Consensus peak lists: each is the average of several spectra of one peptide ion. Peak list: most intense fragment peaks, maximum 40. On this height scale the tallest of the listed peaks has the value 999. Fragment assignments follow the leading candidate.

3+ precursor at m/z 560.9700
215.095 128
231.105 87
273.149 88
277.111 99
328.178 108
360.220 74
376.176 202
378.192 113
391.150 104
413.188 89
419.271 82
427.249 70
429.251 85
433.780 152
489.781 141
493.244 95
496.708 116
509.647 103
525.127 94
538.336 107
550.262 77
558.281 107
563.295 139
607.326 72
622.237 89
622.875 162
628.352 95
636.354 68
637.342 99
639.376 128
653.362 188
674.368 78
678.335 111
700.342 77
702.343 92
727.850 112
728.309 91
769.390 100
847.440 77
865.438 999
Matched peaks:
y4: 538.336
y5: 653.362
y7: 865.438
y9^2: 563.295
b2: 215.095
b3: 328.178
b4: 427.249
y6-17^2: 376.176
y7-18: 847.440
internal-EF: 277.111
Candidates: {"DVLVEFLPDDLHIR": "99%"}
Molecular formula: C77H121N19O23 | Bonds covered: 7 of 13 | Residues the ladder does not order: D1-V2, F6-L7, P8-D9, L11-R14

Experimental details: Source organism: Zea mays. Ion dissociation was performed by CID.